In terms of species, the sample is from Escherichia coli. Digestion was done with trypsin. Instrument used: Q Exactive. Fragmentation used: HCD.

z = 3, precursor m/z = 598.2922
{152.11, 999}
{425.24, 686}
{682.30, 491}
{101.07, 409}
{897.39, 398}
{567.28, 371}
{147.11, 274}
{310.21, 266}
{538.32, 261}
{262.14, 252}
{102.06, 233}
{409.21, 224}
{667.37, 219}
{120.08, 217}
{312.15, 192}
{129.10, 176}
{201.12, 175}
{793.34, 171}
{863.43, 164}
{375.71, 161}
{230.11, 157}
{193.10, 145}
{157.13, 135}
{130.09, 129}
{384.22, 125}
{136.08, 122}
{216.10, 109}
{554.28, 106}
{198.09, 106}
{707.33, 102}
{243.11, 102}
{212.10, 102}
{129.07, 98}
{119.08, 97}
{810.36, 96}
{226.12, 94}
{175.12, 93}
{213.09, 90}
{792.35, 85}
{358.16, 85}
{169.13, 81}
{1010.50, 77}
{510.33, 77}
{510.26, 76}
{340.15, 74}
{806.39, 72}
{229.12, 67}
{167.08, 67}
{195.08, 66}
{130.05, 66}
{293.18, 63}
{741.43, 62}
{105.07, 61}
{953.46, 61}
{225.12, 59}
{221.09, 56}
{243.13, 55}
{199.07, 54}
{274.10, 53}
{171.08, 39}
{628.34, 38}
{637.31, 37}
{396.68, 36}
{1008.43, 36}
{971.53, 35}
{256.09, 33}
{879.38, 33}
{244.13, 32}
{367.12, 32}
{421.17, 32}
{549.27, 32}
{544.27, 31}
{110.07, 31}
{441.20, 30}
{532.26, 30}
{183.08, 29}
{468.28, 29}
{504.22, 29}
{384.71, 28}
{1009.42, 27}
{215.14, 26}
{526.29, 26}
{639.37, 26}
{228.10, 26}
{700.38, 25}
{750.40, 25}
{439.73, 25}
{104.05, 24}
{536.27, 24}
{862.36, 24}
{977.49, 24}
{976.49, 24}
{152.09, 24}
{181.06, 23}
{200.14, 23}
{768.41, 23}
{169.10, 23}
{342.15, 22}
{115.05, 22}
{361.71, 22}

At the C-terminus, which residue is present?
Lysine (K).

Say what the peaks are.
y1 +K 147.11, y2 +D 262.14, y3 +F 409.21, y4 +T 510.26, y5 +G 567.28, y6 +D 682.30, y7 +Q 810.36, y8 +S 897.39, b2 +LK[Crotonyl] 310.21, b3 +D 425.24, b4 +L 538.32, b5 +E 667.37, b6 +T 768.41, b6²⁺ 384.71, y1-H2O 129.10, y1-NH3 130.09, y2-H2O 244.13, y5-H2O 549.27, y7-H2O 792.35, y7-NH3 793.34, y7-H2O²⁺ 396.68, y8-H2O 879.38, y9-NH3 1008.43, y9-H2O²⁺ 504.22, b2-NH3 293.18, b6-H2O 750.40, b6-H2O²⁺ 375.71, b7-H2O²⁺ 439.73, a4 510.33, a5 639.37, internal-QS-H2O 198.09, internal-DL-CO 201.12, internal-TQ-H2O 212.10, internal-LE-CO 215.14, internal-QS 216.10, internal-LE-H2O 225.12, internal-DL 229.12, internal-TQ 230.11, internal-LE 243.13, internal-DGT-H2O 256.09, internal-DGT 274.10, internal-K[Crotonyl]D 312.15, internal-DLE-H2O 340.15, internal-DLE 358.16, internal-DGTF 421.17, internal-K[Crotonyl]DLE 554.28, immonium Q 101.07, immonium E 102.06, immonium F 120.08

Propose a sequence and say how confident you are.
{"LK[Crotonyl]DLETQSQDGTFDK": "firm"}

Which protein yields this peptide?
Small ribosomal subunit protein uS2 (rpsB, P0A7V2), residues 114 to 128.

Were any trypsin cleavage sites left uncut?
None.